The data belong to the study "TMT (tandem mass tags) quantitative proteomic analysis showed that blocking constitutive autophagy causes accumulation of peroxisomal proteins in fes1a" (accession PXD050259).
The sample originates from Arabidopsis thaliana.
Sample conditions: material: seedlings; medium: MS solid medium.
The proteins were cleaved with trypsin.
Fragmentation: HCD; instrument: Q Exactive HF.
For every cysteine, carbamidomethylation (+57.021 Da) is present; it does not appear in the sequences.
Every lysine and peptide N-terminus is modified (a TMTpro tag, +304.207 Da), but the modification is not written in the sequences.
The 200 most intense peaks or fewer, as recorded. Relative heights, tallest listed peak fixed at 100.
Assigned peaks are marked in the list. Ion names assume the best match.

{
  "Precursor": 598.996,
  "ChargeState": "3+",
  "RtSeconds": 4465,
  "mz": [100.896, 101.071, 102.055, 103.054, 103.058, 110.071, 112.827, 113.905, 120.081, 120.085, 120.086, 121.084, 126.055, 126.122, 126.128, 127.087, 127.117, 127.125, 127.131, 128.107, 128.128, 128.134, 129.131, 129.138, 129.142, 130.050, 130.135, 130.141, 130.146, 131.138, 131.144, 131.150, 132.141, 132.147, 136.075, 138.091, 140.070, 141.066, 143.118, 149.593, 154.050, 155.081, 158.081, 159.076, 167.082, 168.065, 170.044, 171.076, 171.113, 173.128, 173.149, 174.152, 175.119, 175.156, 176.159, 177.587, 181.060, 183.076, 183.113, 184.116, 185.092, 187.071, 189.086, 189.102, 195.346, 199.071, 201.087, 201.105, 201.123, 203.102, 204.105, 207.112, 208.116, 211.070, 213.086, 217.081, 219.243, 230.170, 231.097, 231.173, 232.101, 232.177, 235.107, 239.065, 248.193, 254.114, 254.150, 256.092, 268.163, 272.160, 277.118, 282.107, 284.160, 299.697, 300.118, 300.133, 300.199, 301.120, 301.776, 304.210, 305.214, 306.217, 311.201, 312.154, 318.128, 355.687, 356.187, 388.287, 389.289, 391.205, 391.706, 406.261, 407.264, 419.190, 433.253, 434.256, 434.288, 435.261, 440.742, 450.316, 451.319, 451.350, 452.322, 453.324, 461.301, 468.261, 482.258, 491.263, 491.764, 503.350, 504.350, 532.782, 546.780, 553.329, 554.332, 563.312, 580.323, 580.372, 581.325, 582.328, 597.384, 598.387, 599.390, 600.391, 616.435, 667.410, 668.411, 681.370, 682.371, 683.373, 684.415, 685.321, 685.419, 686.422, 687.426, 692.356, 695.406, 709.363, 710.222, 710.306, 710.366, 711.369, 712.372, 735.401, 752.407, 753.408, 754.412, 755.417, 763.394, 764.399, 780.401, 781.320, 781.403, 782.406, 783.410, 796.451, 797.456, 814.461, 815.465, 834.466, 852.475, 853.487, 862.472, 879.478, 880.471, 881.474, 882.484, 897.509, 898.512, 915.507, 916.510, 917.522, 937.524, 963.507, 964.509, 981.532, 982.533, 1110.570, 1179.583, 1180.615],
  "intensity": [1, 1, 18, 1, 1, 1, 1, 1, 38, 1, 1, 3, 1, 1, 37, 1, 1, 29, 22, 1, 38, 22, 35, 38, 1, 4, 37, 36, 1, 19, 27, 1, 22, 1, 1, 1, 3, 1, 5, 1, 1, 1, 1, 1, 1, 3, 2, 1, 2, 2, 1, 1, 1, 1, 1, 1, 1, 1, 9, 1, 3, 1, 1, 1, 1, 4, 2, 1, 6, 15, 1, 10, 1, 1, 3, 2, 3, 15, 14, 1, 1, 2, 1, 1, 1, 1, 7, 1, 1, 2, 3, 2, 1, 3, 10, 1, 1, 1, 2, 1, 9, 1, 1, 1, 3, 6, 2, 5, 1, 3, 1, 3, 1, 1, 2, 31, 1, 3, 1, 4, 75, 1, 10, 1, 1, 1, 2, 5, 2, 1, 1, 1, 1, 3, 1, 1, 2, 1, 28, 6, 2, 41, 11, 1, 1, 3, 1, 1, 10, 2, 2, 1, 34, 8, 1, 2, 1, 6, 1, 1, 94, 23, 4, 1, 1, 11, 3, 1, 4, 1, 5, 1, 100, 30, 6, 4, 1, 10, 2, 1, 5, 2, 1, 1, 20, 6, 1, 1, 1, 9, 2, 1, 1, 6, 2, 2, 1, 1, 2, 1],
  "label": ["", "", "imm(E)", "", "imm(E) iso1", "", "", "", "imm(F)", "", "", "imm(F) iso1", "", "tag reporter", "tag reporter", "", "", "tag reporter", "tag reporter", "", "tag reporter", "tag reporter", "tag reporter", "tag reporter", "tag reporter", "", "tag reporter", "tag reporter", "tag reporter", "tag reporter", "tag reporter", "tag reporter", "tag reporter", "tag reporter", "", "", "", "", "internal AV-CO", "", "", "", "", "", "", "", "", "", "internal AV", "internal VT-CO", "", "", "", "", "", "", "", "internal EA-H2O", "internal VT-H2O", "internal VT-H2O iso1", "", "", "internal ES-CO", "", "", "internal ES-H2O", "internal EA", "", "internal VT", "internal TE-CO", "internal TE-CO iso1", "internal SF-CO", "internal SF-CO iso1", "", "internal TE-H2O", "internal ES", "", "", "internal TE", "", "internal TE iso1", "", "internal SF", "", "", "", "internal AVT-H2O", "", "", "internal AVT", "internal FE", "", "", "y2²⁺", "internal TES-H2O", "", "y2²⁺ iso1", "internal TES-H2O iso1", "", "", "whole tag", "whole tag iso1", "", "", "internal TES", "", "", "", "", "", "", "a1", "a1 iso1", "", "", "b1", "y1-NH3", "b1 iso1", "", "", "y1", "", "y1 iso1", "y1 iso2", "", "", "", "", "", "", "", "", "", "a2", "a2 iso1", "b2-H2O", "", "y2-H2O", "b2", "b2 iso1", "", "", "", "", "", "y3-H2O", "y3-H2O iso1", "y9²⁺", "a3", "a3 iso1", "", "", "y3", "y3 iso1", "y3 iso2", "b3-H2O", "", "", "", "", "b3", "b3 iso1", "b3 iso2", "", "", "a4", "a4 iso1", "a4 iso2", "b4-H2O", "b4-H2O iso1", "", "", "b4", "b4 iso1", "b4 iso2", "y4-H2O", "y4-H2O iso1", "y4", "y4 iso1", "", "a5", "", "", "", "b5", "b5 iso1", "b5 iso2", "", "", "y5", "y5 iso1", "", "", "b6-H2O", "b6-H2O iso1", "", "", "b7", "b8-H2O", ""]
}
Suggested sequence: EFEAVTESFK
How sure: very high, 99%
Mods: only the fixed ones | Chemical formula: C70[13C]14H129N13[15N]4O25 | Intensity explained: 84% | Backbone bonds with an ion: 9 of 9 | Neutral mass: 1793.966 Da | Order taken from the database: none